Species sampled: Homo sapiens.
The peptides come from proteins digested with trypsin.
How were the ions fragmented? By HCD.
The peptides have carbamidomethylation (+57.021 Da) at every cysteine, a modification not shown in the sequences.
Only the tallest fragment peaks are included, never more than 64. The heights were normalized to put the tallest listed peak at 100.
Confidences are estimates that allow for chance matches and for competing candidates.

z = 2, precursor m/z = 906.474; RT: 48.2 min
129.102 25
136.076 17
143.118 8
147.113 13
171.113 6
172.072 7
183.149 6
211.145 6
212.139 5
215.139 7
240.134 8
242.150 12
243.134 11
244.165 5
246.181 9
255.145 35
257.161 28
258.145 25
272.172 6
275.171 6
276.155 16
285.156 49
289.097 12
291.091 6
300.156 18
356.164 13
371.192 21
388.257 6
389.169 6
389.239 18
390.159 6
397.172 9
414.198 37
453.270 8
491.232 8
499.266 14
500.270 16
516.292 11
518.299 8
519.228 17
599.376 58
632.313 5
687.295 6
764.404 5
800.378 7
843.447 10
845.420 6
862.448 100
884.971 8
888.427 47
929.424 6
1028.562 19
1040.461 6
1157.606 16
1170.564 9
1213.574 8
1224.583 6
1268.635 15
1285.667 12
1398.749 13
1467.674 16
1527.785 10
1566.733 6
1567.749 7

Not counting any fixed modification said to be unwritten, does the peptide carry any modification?
Yes. On the peptide: carbamylation on the N-terminus.

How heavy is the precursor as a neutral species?
It comes to 1810.933 Da, via (m/z − 1.00728) × 2.

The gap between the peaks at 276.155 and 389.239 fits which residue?
The peaks are 113.084 apart, matching leucine or isoleucine (L/I) with residue mass 113.084.

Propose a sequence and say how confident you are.
(carb)-AGIEIQEGKEDPLLEK
Confidence: 99%

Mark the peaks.
| m/z | ion |
|---|---|
| 599.38 | y5 |
| 285.16 | b3 |
| 414.20 | b4 |
| 257.16 | a3 |
| 258.15 | y2-H2O |
| 129.10 | y1-H2O |
| 371.19 | EIQ internal |
| 1028.56 | y9 |
| 389.24 | y3 |
| 300.16 | GIE internal |
| 276.16 | y2 |
| 1157.61 | y10 |
| 1268.64 | y11-NH3 |
| 147.11 | y1 |
| 1398.75 | y12 |
| 1285.67 | y11 |
| 843.45 | y7 |
| 1527.79 | y13 |
| 1213.57 | b11 |
| 453.27 | PLLE internal |
| 172.07 | b2 |
| 764.40 | y13^2 |